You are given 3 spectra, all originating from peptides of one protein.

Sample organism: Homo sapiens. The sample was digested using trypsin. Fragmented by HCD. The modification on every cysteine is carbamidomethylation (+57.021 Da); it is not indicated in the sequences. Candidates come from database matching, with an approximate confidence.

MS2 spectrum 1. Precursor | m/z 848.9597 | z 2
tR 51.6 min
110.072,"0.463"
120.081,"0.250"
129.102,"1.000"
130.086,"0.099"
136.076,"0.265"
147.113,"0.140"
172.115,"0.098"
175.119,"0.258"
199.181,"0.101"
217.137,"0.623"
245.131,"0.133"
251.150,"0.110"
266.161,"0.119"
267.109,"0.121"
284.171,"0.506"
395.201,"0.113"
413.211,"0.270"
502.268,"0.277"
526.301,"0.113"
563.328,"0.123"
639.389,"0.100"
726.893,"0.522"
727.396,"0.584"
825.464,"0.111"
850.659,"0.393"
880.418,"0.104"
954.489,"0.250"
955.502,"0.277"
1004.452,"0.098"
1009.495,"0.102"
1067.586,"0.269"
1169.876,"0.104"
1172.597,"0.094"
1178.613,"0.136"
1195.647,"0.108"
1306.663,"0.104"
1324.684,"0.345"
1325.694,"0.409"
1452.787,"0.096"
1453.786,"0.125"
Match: MIKEQIEWLIEHK [0.99]
Fragment annotation:
110.072,"0.463" Imm-H
120.081,"0.250" unassigned
129.102,"1.000" y1-H2O
130.086,"0.099" y1-NH3
136.076,"0.265" unassigned
147.113,"0.140" y1
172.115,"0.098" unassigned
175.119,"0.258" unassigned
199.181,"0.101" unassigned
217.137,"0.623" a2
245.131,"0.133" b2
251.150,"0.110" unassigned
266.161,"0.119" y2-H2O
267.109,"0.121" EH internal
284.171,"0.506" y2
395.201,"0.113" y3-H2O
413.211,"0.270" y3
502.268,"0.277" b4
526.301,"0.113" y4
563.328,"0.123" unassigned
639.389,"0.100" y5
726.893,"0.522" y11^2+
727.396,"0.584" y11^2+ 13C
825.464,"0.111" y6
850.659,"0.393" unassigned
880.418,"0.104" unassigned
954.489,"0.250" y7
955.502,"0.277" unassigned
1004.452,"0.098" unassigned
1009.495,"0.102" unassigned
1067.586,"0.269" y8
1169.876,"0.104" unassigned
1172.597,"0.094" unassigned
1178.613,"0.136" y9-NH3
1195.647,"0.108" y9
1306.663,"0.104" y10-H2O
1324.684,"0.345" y10
1325.694,"0.409" y10 13C
1452.787,"0.096" y11
1453.786,"0.125" y11 13C

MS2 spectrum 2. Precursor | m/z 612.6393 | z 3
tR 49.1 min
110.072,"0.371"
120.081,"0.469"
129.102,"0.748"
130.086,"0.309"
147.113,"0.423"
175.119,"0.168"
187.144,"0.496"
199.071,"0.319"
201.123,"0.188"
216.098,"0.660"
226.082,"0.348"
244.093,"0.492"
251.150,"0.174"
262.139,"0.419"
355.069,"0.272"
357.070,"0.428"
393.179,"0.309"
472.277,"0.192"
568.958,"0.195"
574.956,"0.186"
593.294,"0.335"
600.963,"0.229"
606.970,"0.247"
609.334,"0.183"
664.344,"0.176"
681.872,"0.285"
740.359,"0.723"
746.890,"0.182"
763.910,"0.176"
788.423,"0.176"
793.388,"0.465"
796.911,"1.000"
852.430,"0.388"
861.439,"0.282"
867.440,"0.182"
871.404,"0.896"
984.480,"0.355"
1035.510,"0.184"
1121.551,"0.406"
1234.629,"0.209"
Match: NETEKLHLMFSLMDK [0.99]
Fragment annotation:
110.072,"0.371" Imm-H
120.081,"0.469" Imm-F
129.102,"0.748" y1-H2O
130.086,"0.309" y1-NH3
147.113,"0.423" y1
175.119,"0.168" unassigned
187.144,"0.496" unassigned
199.071,"0.319" unassigned
201.123,"0.188" SL internal
216.098,"0.660" a2
226.082,"0.348" b2-H2O
244.093,"0.492" b2
251.150,"0.174" LH internal
262.139,"0.419" y2
355.069,"0.272" unassigned
357.070,"0.428" unassigned
393.179,"0.309" y3
472.277,"0.192" TEKL internal
568.958,"0.195" unassigned
574.956,"0.186" unassigned
593.294,"0.335" y5
600.963,"0.229" unassigned
606.970,"0.247" precursor-NH3^3+
609.334,"0.183" unassigned
664.344,"0.176" unassigned
681.872,"0.285" y11^2+
740.359,"0.723" y6
746.890,"0.182" unassigned
763.910,"0.176" unassigned
788.423,"0.176" unassigned
793.388,"0.465" unassigned
796.911,"1.000" y13^2+
852.430,"0.388" b7
861.439,"0.282" y14^2+
867.440,"0.182" unassigned
871.404,"0.896" y7
984.480,"0.355" y8
1035.510,"0.184" unassigned
1121.551,"0.406" y9
1234.629,"0.209" y10

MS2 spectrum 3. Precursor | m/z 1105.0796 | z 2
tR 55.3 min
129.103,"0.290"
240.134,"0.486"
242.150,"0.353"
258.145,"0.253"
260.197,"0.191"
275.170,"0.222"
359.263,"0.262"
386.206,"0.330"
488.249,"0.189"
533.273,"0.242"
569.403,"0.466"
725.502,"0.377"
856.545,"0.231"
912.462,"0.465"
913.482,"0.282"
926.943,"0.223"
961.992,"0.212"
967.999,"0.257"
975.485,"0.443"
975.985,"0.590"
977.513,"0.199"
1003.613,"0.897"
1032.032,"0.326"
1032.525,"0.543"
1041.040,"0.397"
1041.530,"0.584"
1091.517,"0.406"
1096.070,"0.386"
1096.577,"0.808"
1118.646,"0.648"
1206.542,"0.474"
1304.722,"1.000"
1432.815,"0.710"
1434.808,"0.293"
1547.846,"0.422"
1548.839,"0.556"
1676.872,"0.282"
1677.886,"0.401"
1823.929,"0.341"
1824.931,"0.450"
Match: GSLQFEDKWDFMRPIVLK [0.99]
Fragment annotation:
129.103,"0.290" y1-H2O
240.134,"0.486" b3-H2O
242.150,"0.353" LQ internal
258.145,"0.253" b3
260.197,"0.191" y2
275.170,"0.222" unassigned
359.263,"0.262" y3
386.206,"0.330" b4
488.249,"0.189" unassigned
533.273,"0.242" b5
569.403,"0.466" y5
725.502,"0.377" y6
856.545,"0.231" y7
912.462,"0.465" unassigned
913.482,"0.282" unassigned
926.943,"0.223" unassigned
961.992,"0.212" unassigned
967.999,"0.257" y15-NH3^2+
975.485,"0.443" b16^2+
975.985,"0.590" b16^2+ 13C
977.513,"0.199" unassigned
1003.613,"0.897" y8
1032.032,"0.326" b17^2+
1032.525,"0.543" b17^2+ 13C
1041.040,"0.397" unassigned
1041.530,"0.584" unassigned
1091.517,"0.406" b9
1096.070,"0.386" precursor-H2O^2+
1096.577,"0.808" precursor-H2O^2+ 13C
1118.646,"0.648" y9
1206.542,"0.474" b10
1304.722,"1.000" y10
1432.815,"0.710" y11
1434.808,"0.293" unassigned
1547.846,"0.422" y12
1548.839,"0.556" y12 13C
1676.872,"0.282" y13
1677.886,"0.401" y13 13C
1823.929,"0.341" unassigned
1824.931,"0.450" unassigned

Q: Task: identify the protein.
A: Cullin-5 (CUL5, Q93034).

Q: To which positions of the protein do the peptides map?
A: GSLQFEDKWDFMRPIVLK (11-28), NETEKLHLMFSLMDK (288-302), MIKEQIEWLIEHK (752-764).

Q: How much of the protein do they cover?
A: 6% coverage, from 46 of 780 residues.